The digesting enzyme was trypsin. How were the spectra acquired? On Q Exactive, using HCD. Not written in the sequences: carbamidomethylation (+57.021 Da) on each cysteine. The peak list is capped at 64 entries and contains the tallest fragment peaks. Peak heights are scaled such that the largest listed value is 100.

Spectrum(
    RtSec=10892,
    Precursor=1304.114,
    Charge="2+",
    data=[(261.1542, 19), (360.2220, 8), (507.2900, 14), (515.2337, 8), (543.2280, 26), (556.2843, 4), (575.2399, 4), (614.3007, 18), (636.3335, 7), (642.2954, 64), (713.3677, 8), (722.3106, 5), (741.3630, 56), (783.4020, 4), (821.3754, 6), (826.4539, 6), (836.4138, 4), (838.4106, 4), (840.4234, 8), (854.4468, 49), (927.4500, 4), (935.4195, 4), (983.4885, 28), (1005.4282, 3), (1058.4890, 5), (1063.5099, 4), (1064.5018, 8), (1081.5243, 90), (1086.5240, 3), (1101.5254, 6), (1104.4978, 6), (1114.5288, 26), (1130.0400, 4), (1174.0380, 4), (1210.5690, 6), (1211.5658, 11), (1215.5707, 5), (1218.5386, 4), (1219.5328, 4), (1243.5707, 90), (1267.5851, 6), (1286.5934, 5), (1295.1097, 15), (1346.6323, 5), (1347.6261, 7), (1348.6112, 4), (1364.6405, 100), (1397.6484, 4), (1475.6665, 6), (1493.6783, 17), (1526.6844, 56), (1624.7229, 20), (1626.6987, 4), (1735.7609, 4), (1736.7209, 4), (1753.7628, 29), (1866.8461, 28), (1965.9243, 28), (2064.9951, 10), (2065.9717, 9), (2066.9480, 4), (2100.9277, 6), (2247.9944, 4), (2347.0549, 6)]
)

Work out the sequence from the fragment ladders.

The precursor at m/z 1304.114 with charge 2+ has a neutral mass of 2606.213 Da.

y series, read from the C-terminus, starting from water plus a proton (19.018):
y2 261.1542: +242.1364 = possibly E + L/I, or K + N (order not shown)
y3 360.2220: +99.0678 = V
y4 507.2900: +147.0680 = F
y5 636.3335: +129.0435 = E
y6 783.4020: +147.0685 = F
y7 840.4234: +57.0214 = G
y8 927.4500: +87.0266 = S
y10 1081.5243: +154.0743 = possibly G + P (order not shown)
y11 1210.5690: +129.0447 = E
y12 1267.5851: +57.0161 = G
y13 1364.6405: +97.0554 = P
y14 1493.6783: +129.0378 = E
y15 1624.7229: +131.0446 = M
y16 1753.7628: +129.0399 = E
y17 1866.8461: +113.0833 = L/I
y18 1965.9243: +99.0782 = V
y19 2064.9951: +99.0708 = V
Gap between the last y ion and the whole peptide (MH+): 542.23 = a gap (residues unknown)

From the N-terminus, the b series, with one proton (1.007) as its origin:
b(n) 543.2280: +542.2207 = a gap (residues unknown)
b(n) 642.2954: +99.0674 = V
b(n) 741.3630: +99.0676 = V
b(n) 854.4468: +113.0838 = L/I
b(n) 983.4885: +129.0417 = E
b(n) 1114.5288: +131.0403 = M
b(n) 1243.5707: +129.0419 = E
b(n) 1397.6484: +154.0777 = possibly G + P (order not shown)
b(n) 1526.6844: +129.0360 = E
b(n) 2100.9277: +574.2433 = a gap (residues unknown)
b(n) 2247.9944: +147.0667 = F
b(n) 2347.0549: +99.0605 = V
How far from the last b ion to MH+ minus water? 242.16 = possibly K + N (order not shown)

These steps get as far as {542.2207}VVLEMEPGE{154.0743}SGFEFV{242.1364}, leaving the gaps open. L stands for leucine or isoleucine, which have the same mass.

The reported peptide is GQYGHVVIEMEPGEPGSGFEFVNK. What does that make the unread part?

- GQYGH: calculated 542.224, observed 542.2207
- PG: calculated 154.074, observed 154.0743
- NK: calculated 242.138, observed 242.1364
Calculated mass 2606.211 Da; observed 2606.213 Da.

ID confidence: confident
Matched peaks:
y2 261.1542
y3 360.2220
y4 507.2900
y5 636.3335
y6 783.4020
y7 840.4234
y8 927.4500
y10 1081.5243
y11 1210.5690
y12 1267.5851
y13 1364.6405
y14 1493.6783
y15 1624.7229
y16 1753.7628
y17 1866.8461
y18 1965.9243
y19 2064.9951
y20++ 1101.5254
y21++ 1130.0400
y22++ 1211.5658
b5 543.2280
b6 642.2954
b7 741.3630
b8 854.4468
b9 983.4885
b10 1114.5288
b11 1243.5707
b13 1397.6484
b14 1526.6844
b20 2100.9277
b21 2247.9944
b22 2347.0549
b22++ 1174.0380
y10-H2O 1063.5099
y10-NH3 1064.5018
y13-H2O 1346.6323
y13-NH3 1347.6261
y14-H2O 1475.6665
y16-H2O 1735.7609
a5 515.2337
a6 614.3007
a7 713.3677
a8 826.4539
a11 1215.5707
precursor-H2O++ 1295.1097
int. PGSGFE 575.2399